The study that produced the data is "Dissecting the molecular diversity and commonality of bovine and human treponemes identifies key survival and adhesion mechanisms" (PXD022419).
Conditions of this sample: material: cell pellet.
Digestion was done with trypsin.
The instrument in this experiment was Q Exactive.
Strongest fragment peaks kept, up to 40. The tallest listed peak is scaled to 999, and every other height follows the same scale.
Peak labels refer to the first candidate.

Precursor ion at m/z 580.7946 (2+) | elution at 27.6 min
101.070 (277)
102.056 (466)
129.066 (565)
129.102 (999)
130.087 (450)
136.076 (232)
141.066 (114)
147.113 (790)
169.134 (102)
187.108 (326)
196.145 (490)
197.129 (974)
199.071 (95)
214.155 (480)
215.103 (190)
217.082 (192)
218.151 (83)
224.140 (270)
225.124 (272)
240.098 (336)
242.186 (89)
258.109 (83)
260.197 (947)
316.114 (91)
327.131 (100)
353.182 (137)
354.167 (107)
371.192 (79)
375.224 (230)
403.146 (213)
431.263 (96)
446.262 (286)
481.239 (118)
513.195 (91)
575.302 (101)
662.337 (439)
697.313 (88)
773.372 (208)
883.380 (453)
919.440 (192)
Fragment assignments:
mz,ion
147.113,y1 +K
260.197,y2 +L
375.224,y3 +D
446.262,y4 +A
575.302,y5 +E
662.337,y6 +S
919.440,y8 +EQ
371.192,b3 +QLE
129.102,y1-H2O
130.087,y1-NH3
242.186,y2-H2O
773.372,y7-NH3
224.140,b2-H2O
225.124,b2-NH3
353.182,b3-H2O
354.167,b3-NH3
481.239,b4-H2O
697.313,b6-H2O
883.380,b8-H2O
101.070,a1
214.155,a2
199.071,internal SE-H2O
217.082,internal SE
240.098,internal EQ-H2O
258.109,internal EQ
316.114,internal EAD
403.146,internal SEAD
102.056,imm. E
Putative IDs:
- QLEQSEADLK (99%)
Molecular formula: C48H81N13O20
Mass error: +2.2 ppm
Bond coverage: 8 of 9
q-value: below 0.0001
Measured neutral mass: 1159.575 Da
Residues the ladder does not order: Q1-L2